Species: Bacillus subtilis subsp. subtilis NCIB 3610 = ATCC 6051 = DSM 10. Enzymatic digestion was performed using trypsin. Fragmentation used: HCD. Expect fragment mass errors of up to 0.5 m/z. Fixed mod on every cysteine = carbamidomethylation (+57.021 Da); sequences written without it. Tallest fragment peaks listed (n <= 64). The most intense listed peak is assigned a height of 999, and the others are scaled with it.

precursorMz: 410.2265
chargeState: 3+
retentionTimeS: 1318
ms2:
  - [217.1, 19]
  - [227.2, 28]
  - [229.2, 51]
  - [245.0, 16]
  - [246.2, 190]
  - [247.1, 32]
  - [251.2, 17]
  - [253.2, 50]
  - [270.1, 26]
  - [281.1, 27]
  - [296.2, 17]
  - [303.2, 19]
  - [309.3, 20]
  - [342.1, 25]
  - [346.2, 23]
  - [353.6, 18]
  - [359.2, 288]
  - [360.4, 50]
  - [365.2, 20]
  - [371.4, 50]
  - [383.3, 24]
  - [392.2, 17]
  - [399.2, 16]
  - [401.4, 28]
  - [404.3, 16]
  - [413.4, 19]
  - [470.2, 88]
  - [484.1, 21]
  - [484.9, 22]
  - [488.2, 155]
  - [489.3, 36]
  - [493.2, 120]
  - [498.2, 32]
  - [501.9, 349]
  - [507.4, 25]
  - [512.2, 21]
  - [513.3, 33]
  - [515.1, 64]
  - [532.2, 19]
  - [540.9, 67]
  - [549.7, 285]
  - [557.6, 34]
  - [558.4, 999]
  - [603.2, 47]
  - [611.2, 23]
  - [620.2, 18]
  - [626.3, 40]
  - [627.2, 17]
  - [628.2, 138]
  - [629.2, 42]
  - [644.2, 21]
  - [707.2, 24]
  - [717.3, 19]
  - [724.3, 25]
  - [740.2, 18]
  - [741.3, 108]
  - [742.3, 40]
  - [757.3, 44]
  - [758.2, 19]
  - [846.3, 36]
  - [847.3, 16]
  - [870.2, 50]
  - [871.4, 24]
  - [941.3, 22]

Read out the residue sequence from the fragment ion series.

A precursor at m/z 410.2265 with charge 3+ means a neutral mass of 1227.658 Da.

y ions in order from the C-terminus, measured from water plus a proton (19.018):
y2 246.2: +227.2 = a gap that could be A + R, or K/Q + V, or L/I + N
y3 359.2: +113.0 = L/I
y4 488.2: +129.0 = E
y5 603.2: +115.0 = D
y7 846.3: +243.1 = a gap that could be D + K/Q, or E + N, or G + W, or R + S
What remains between the final y ion and the whole peptide (MH+)? 382.4 = a gap that this step does not resolve

b ions: N-terminus first, starting mass one proton (1.007):
b2 227.2: +226.2 = a gap that could be E + P, or L/I + L/I
b3 383.3: +156.1 = R
b4 512.2: +128.9 = E
b5 626.3: +114.1 = N
b6 741.3: +115.0 = D

Partial sequence: [gap 226.2]RENDEL[gap 227.2]. L = Leu or Ile.

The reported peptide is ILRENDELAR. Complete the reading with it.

226.2: IL, 226.168 by calculation
227.2: AR, 227.138 by calculation
Whole peptide: calculated 1227.657 Da, measured 1227.658.

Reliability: near certain
Assigned peaks:
| m/z | ion |
|---|---|
| 246.2 | y2 |
| 359.2 | y3 |
| 488.2 | y4 |
| 603.2 | y5 |
| 846.3 | y7 |
| 501.9 | y8^2 |
| 558.4 | y9^2 |
| 227.2 | b2 |
| 383.3 | b3 |
| 512.2 | b4 |
| 626.3 | b5 |
| 741.3 | b6 |
| 342.1 | y3-NH3 |
| 470.2 | y4-H2O |
| 724.3 | b6-NH3 |
| 493.2 | y8-NH3^2 or y8-H2O^2 |
| 549.7 | y9-NH3^2 or y9-H2O^2 |
| 489.3 | y4 M+1 |
| 627.2 | b5 M+1 |
| 742.3 | b6 M+1 |
| 847.3 | y7 M+1 |